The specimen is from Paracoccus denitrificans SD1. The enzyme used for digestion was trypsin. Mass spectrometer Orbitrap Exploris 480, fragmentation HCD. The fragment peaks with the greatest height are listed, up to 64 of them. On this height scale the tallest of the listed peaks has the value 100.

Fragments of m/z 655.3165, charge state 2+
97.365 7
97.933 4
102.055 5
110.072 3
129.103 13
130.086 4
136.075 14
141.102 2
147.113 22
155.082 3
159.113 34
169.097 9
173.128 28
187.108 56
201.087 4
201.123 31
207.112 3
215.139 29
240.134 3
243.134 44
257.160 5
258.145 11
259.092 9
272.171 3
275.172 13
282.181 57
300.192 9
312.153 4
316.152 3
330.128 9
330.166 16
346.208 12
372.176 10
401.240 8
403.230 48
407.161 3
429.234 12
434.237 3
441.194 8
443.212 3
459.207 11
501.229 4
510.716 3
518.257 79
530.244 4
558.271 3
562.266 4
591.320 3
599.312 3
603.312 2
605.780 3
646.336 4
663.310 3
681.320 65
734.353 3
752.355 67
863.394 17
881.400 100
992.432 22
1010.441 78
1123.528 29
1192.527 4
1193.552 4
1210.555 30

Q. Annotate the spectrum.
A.
- 147.113: y1 +K
- 275.172: y2 +Q
- 346.208: y3 +A
- 403.230: y4 +G
- 518.257: y5 +N(+0.98)
- 681.320: y6 +Y
- 752.355: y7 +A
- 881.400: y8 +E
- 1010.441: y9 +E
- 1123.528: y10 +L
- 562.266: y10(2+)
- 1210.555: y11 +S
- 605.780: y11(2+)
- 187.108: b2 +VS
- 300.192: b3 +L
- 429.234: b4 +E
- 129.103: y1-18
- 130.086: y1-17
- 257.160: y2-18
- 258.145: y2-17
- 501.229: y5-17
- 863.394: y8-18
- 992.432: y9-18
- 169.097: b2-18
- 282.181: b3-18
- 159.113: a2
- 401.240: a4
- 173.128: internal SL-28
- 201.087: internal EA
- 201.123: internal SL
- 215.139: internal LE-28
- 243.134: internal LE
- 259.092: internal EE
- 312.153: internal SLE-18
- 330.128: internal EEA
- 330.166: internal SLE
- 372.176: internal LEE
- 443.212: internal LEEA
- 459.207: internal SLEE
- 102.055: imm E
- 136.075: imm Y

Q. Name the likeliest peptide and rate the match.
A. VSLEEAYN(+0.98)GAQK
How sure: 0.99

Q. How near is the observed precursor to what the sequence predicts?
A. Since the calculated m/z is 655.3172, the error works out to -1.0 ppm.